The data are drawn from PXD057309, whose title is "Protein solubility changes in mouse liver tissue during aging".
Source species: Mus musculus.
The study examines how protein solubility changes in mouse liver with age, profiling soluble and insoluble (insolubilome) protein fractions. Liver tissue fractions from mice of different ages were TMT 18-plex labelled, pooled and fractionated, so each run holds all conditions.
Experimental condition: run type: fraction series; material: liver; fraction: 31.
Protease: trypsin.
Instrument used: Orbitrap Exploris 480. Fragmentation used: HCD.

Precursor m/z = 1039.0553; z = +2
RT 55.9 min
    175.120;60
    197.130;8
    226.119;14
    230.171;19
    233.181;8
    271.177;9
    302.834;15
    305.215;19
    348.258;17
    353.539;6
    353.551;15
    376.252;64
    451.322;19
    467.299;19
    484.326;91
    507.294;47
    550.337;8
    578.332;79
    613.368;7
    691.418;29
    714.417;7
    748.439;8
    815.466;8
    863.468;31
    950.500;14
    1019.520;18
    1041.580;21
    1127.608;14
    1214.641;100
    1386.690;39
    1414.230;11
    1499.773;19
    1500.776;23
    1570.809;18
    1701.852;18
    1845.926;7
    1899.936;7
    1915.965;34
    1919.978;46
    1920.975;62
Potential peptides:
1) [TMTpro]-AMALGDSSPQTTEPVLR, 99%
Elemental formula: C82[13C]7H150N22[15N]2O30S
Mass error: +5.5 ppm
Explained intensity: 74%
Cleavages seen: 12 of 16
Source protein: Z-DNA-binding protein 1 (Zbp1, Q9QY24)
Species: Mus musculus
Measured neutral mass: 2076.096 Da
Order taken from the database: S8-Q10, P14-L16
Annotation: 175.120 -> y1 +R, 484.326 -> y4 +PVL, 613.368 -> y5 +E, 714.417 -> y6 +T, 815.466 -> y7 +T, 1127.608 -> y10 +SPQ, 1214.641 -> y11 +S, 1386.690 -> y13 +GD, 1499.773 -> y14 +L, 1570.809 -> y15 +A, 1701.852 -> y16 +M, 376.252 -> b1 +[TMTpro]-A, 507.294 -> b2 +M, 578.332 -> b3 +A, 691.418 -> b4 +L, 748.439 -> b5 +G, 863.468 -> b6 +D, 950.500 -> b7 +S, 271.177 -> y2-NH3, 467.299 -> y4-NH3, 1019.520 -> b8-H2O, 348.258 -> a1, 550.337 -> a3, 197.130 -> int PV, 226.119 -> int PQ, 305.215 -> intact tag, 1500.776 -> y14 13C